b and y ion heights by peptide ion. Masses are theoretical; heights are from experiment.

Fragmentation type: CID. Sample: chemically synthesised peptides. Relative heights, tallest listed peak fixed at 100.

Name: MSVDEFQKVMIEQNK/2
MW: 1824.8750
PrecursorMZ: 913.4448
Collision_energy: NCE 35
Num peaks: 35
261.156 3 y(2)
389.214 9 y(3)
433.175 12 b(4)
483.223 9 b(8)++
495.276 6 y(8)++
518.257 50 y(4)
562.218 6 b(5)
598.278 6 b(10)++
631.341 38 y(5)
632.840 12 y(10)++
654.820 15 b(11)++
697.361 35 y(11)++
709.286 12 b(6)
719.341 6 b(12)++
754.874 18 y(12)++
762.381 100 y(6)
783.371 15 b(13)++
804.409 29 y(13)++
837.345 26 b(7)
840.392 24 b(14)++
847.925 18 y(14)++
861.450 79 y(7)
965.440 26 b(8)
989.545 59 y(8)
1064.508 76 b(9)
1117.603 38 y(9)
1195.549 62 b(10)
1264.672 50 y(10)
1308.633 59 b(11)
1393.714 15 y(11)
1437.675 35 b(12)
1508.741 12 y(12)
1565.734 15 b(13)
1607.810 3 y(13)
1679.777 9 b(14)

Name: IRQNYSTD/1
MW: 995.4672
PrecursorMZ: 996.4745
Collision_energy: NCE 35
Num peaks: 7
485.188 3 y(4)
512.294 14 b(4)
675.357 27 b(5)
727.289 16 y(6)
762.389 24 b(6)
863.437 100 b(7)
883.390 14 y(7)

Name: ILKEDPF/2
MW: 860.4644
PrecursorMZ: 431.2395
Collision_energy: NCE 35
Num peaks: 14
166.086 7 y(1)
227.175 25 b(2)
242.660 2 b(4)++
263.139 23 y(2)
300.174 1 b(5)++
348.700 12 b(6)++
355.270 2 b(3)
374.697 10 y(6)++
378.166 2 y(3)
507.209 2 y(4)
599.340 20 b(5)
635.304 100 y(5)
696.393 12 b(6)
748.388 27 y(6)

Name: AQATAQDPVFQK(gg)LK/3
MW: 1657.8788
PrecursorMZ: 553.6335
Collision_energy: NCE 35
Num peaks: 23
200.103 15 b(2)
260.197 2 y(2)
271.140 6 b(3)
372.188 4 b(4)
389.235 10 y(5)++
443.225 2 b(5)
487.295 28 y(7)++
502.335 6 y(3)
544.809 7 y(8)++
571.283 2 b(6)
608.838 4 y(9)++
630.393 6 y(4)
644.356 8 y(10)++
686.310 9 b(7)
694.880 23 y(11)++
700.352 2 b(12)++
730.399 100 y(12)++
756.894 1 b(13)++
777.462 16 y(5)
783.363 2 b(8)
882.432 4 b(9)
973.583 4 y(7)
1088.610 1 y(8)

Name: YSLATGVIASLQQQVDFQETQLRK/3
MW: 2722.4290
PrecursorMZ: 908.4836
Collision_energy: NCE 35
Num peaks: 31
364.187 1 b(3)
435.224 4 b(4)
525.291 3 y(8)++
536.271 2 b(5)
582.804 3 y(9)++
593.293 2 b(6)
632.338 2 y(10)++
645.404 2 y(5)
692.361 8 b(7)
696.367 2 y(11)++
760.397 7 y(12)++
774.447 3 y(6)
805.445 6 b(8)
824.426 22 y(13)++
876.483 10 b(9)
880.968 24 y(14)++
924.484 47 y(15)++
960.003 66 y(16)++
963.515 4 b(10)
1016.545 100 y(17)++
1049.574 5 y(8)
1066.079 21 y(18)++
1076.599 3 b(11)
1094.590 84 y(19)++
1145.114 83 y(20)++
1164.601 1 y(9)
1180.632 39 y(21)++
1204.657 2 b(12)
1237.174 17 y(22)++
1280.690 4 y(23)++
1289.169 1 b(23)++